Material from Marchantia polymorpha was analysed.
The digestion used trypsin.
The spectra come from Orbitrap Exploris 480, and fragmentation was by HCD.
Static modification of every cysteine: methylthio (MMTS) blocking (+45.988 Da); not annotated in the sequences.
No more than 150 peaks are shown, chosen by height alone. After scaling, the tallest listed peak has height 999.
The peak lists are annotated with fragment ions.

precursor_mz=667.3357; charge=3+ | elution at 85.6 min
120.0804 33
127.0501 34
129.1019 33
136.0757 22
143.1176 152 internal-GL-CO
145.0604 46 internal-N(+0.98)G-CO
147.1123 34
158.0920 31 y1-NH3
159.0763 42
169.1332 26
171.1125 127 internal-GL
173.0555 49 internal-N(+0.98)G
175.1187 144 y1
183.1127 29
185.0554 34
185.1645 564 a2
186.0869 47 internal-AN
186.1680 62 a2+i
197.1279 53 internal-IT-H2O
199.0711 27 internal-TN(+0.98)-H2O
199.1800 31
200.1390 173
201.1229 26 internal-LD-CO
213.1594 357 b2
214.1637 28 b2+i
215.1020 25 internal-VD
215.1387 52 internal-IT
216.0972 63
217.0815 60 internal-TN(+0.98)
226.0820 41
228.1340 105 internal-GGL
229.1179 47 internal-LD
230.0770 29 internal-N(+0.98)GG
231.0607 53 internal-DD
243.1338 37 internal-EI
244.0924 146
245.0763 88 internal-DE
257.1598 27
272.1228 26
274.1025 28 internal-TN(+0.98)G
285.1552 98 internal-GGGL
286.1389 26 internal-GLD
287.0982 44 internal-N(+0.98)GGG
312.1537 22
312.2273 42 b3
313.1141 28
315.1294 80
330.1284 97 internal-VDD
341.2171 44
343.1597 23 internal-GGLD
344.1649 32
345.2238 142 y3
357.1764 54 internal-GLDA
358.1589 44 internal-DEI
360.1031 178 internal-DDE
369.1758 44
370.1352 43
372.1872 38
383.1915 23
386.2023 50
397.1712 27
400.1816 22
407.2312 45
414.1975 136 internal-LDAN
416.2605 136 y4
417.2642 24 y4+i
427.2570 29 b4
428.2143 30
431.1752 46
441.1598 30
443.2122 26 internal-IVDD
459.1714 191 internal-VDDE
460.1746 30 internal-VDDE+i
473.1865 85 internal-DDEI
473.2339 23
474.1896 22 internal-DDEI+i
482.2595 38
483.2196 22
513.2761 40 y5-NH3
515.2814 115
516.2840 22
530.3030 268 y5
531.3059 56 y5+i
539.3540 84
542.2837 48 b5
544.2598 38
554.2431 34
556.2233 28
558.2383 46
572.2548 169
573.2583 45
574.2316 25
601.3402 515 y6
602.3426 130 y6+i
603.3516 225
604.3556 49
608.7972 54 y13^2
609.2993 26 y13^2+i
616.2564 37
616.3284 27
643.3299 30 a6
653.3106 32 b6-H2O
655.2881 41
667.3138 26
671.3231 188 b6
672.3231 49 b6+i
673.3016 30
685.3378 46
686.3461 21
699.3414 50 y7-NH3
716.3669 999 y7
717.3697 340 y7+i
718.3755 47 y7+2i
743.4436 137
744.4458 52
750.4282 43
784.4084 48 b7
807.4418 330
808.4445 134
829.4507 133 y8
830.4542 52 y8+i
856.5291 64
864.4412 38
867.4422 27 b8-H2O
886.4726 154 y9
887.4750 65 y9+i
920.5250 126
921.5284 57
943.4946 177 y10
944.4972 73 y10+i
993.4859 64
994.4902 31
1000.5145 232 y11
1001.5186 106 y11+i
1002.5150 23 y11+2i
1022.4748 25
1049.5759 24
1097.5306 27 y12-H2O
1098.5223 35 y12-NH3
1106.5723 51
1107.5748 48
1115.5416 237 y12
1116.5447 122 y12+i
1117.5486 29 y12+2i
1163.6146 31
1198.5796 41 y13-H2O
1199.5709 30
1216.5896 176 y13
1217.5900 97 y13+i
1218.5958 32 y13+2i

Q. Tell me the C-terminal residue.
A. The residue is arginine (R).

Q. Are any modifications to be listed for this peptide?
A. Yes, it carries deamidation on N9.

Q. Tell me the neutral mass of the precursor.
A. 1998.985 Da, the result of (m/z minus 1.00728) times 3.

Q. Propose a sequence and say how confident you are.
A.
1. VIVDDEITN(+0.98)GGGLDANAGLR [99%]

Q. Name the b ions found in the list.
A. b2, b3, b4, b5, b6 and b7.

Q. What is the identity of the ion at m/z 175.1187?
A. mz=175.1187; ion=y1; description=the last residue (R), charge 1+

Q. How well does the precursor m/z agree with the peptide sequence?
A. Theoretical m/z = 667.3359, thus error = -0.3 ppm.